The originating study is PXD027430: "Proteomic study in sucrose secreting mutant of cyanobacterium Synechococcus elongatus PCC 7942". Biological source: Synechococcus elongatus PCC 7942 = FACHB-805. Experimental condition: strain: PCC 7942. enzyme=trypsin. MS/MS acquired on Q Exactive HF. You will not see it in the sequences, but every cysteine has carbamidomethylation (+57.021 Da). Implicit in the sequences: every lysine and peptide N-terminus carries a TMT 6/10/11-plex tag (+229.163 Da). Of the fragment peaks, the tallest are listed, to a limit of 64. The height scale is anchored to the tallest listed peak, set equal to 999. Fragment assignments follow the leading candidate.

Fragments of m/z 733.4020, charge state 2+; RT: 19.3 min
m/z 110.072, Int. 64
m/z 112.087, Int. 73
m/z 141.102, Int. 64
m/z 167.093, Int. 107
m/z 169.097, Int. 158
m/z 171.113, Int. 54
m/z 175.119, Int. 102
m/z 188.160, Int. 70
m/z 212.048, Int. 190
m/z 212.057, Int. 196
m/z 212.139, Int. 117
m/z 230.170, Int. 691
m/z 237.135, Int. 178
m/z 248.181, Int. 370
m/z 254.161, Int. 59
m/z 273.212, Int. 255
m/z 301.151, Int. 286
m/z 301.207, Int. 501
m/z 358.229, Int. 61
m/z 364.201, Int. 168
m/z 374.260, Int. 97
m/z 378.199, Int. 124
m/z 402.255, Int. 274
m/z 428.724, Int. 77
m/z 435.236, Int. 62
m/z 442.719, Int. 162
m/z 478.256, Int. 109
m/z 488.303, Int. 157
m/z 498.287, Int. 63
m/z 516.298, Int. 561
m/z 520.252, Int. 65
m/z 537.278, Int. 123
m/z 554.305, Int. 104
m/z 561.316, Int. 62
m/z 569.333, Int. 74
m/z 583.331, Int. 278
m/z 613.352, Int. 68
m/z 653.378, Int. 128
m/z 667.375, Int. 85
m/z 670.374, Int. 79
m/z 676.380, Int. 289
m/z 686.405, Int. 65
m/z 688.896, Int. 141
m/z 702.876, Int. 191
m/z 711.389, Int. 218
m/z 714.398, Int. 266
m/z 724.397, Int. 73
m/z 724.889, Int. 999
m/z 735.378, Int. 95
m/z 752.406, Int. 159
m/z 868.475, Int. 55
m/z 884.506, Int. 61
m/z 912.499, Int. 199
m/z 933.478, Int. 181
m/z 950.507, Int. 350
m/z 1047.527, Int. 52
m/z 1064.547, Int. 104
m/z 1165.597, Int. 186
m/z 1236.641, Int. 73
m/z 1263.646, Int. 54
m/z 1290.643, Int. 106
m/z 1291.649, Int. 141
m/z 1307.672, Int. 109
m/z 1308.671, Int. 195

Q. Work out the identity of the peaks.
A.
301.15	y3
554.31	y5
752.41	y7
950.51	y9
1064.55	y10
1165.60	y11
301.21	b1
402.26	b2
516.30	b3
613.35	b4
714.40	b5
912.50	b7
583.33	b9 2+
667.38	b11 2+
537.28	y5-NH3
735.38	y7-NH3
933.48	y9-NH3
1047.53	y10-NH3
498.29	b3-H2O
273.21	a1
374.26	a2
488.30	a3
686.41	a5
884.51	a7
724.40	prec-H2O 2+
724.89	prec-NH3 2+
141.10	int PA-CO
169.10	int PA
254.16	int PR
112.09	R-NH3 immonium
230.17	intact tag

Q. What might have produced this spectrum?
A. ATNPTPTPRPAN
Match probability: 99%
Runners-up: nothing close

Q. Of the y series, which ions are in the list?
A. y3, y5, y7, y9, y10 and y11.

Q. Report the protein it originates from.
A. Tic22-like (Synpcc7942_1862, Q31M27), residues 296 to 307 (shared; other genes: 1).

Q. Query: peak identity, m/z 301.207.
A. The ion b1 accounts for m/z 301.207: the first residue (A), charge 1+.